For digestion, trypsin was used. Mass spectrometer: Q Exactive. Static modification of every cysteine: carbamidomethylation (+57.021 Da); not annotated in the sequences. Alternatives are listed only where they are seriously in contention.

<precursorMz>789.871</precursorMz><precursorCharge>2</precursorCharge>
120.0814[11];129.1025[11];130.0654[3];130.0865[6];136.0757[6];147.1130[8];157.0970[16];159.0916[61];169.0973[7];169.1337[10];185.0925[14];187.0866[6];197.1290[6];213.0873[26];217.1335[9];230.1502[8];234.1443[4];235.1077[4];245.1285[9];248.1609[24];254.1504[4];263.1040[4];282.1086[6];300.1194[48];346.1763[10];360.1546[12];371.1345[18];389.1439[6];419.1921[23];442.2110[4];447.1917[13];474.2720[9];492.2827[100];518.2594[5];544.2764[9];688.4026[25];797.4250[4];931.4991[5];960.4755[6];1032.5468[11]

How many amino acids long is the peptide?
The peptide has 13 residues.

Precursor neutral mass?
Computed: 1577.727 Da. Method: (m/z − 1.00728) × 2.

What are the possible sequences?
DSWVMYGPVYFSK (confidence 0.99)

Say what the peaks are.
y1 at 147.1130, y2 at 234.1443, y4 at 544.2764, y7 at 797.4250, y8 at 960.4755, b3 at 389.1439, y1-H2O at 129.1025, y1-NH3 at 130.0865, b3-H2O at 371.1345, internal GPV at 254.1504, F immonium at 120.0814, Y immonium at 136.0757, W immonium at 159.0916
Likely also present: SPDFVTGWPVPFTK, charge 2, m/z 789.41; its peaks: b2 at 185.0925, y2 at 248.1609, b3 at 300.1194, y4 at 492.2827, y6 at 688.4026, y8 at 931.4991, y9 at 1032.5468